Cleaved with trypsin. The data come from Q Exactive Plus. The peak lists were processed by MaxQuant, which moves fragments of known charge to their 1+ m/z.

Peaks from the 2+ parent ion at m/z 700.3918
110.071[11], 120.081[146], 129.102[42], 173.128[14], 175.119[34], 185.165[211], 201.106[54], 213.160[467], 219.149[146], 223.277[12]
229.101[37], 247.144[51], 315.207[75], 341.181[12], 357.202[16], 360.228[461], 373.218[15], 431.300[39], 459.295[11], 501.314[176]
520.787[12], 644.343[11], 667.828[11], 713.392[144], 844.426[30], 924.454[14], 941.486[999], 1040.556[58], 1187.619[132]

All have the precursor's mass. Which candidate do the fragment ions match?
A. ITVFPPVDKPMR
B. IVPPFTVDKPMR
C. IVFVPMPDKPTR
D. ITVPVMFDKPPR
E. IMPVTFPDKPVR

C
The matched b and y ions number 1 for A, 3 for B, 13 for C, 1 for D and 1 for E.

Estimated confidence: almost certain
Assigned peaks:
imm. F: 120.081
y1: 175.119
a2: 185.165
internal PM-CO: 201.106
b2: 213.160
internal VF-CO: 219.149
internal PM: 229.101
internal VF: 247.144
internal PDK: 341.181
y6 2+: 357.202
b3: 360.228
y3: 373.218
a4: 431.300
b4: 459.295
y4: 501.314
y9 2+: 520.787
y6: 713.392
y7: 844.426
y8-NH3: 924.454
y8: 941.486
y9: 1040.556
y10: 1187.619